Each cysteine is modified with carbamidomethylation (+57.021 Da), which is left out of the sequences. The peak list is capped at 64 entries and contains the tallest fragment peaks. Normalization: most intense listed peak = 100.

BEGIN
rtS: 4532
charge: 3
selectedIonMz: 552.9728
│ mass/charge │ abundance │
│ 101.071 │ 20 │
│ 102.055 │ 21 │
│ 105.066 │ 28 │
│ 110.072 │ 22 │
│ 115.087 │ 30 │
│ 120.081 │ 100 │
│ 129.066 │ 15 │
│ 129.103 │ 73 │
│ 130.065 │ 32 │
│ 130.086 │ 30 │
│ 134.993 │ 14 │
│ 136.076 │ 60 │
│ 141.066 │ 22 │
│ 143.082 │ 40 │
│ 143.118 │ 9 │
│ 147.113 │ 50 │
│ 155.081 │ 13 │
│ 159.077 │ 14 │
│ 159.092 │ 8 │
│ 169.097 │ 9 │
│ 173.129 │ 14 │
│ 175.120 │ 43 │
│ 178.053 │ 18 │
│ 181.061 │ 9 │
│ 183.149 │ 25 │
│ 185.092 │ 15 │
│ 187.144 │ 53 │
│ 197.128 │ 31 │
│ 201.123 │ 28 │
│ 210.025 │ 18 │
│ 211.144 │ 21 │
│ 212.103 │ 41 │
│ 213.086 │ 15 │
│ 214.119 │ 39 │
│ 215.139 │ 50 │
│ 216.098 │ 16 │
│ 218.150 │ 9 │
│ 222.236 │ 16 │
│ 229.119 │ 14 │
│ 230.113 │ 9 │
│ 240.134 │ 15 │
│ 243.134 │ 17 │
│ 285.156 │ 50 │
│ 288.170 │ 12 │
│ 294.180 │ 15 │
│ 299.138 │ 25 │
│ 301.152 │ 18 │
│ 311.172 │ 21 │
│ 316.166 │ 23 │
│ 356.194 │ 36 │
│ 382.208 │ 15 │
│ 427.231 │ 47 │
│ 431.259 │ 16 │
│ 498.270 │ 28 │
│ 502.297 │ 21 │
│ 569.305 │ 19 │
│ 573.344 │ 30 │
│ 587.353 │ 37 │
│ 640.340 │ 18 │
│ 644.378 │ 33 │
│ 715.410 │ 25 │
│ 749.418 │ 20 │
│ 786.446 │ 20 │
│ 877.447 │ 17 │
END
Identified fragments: y1 147.11, y2 218.15, y5 431.26, y6 502.30, y8 644.38, y9 715.41, y10 786.45, y1-18 129.10, y1-17 130.09, y2-17 201.12, b6-18 569.31, b7-18 640.34, ASA-18 internal 212.10, AAA internal 214.12, ASA internal 230.11, APA internal 240.13, AAAA internal 285.16, ASAA internal 301.15, FAP internal 316.17, immonium F 120.08
Top hit: LFAPASAAAAAAAAAAAAAK (0.90)
Modifications: none | Chemical formula: C74H121N21O22 | Calculated monoisotopic mass: 1655.8995 Da | Precursor mass error: -1.8 ppm | Share of listed intensity explained: 38% | Backbone bonds with an ion: 7 of 19 | Protein: Homeobox protein HMX3 (HMX3, A6NHT5) | Location: 55-74 | Taxon: Homo sapiens | Measured neutral mass: 1655.897 Da

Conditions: The origin of the sample is Homo sapiens. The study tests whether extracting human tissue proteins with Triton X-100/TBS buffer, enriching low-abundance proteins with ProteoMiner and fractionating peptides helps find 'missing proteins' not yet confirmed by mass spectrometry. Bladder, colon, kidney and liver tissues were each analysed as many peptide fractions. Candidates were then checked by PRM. The sample: material: colon tissue; method: LC-MS/MS, Q Exactive HF. Fragmentation method: HCD.